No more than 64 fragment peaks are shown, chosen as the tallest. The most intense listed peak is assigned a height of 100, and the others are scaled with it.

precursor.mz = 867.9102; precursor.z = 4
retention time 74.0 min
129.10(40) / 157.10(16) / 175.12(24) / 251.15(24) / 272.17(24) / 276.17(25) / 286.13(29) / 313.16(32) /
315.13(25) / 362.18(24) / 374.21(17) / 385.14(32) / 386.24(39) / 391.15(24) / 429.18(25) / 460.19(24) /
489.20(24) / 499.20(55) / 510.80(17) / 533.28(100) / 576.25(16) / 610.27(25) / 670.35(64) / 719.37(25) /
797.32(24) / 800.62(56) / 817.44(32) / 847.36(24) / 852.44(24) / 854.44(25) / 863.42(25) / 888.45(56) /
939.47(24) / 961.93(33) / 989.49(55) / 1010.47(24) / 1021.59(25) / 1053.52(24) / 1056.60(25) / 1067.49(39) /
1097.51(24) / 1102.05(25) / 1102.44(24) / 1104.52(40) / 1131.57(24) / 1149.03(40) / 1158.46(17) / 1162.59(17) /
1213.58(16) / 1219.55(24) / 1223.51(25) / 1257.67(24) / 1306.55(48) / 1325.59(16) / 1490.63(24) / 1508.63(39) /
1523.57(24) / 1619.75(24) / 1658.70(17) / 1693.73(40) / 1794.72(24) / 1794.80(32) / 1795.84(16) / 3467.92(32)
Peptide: GVIPTNADQFEINFKTGQSDSDDTAFHFNPR, 90%
Molecular formula: C152H222N42O52
Error: +2.8 ppm
Intensity explained: 38%
Backbone bonds with an ion: 13 of 30
Precursor neutral mass: 3467.612 Da
Fragment assignments:
272.17,y2
533.28,y4
670.35,y5
888.45,y7
989.49,y8
1104.52,y9
1219.55,y10
1508.63,y13
1693.73,y15
847.36,y15^2
1794.80,y16
961.93,y17^2
1149.03,y20^2
800.62,y28^4
1490.63,y13-18
129.10,a2
863.42,parent-18^4

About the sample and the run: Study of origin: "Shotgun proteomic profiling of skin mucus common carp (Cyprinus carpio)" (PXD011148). Organism(s): Cyprinus carpio. Cleaved with trypsin. MS/MS acquired on TripleTOF 5600.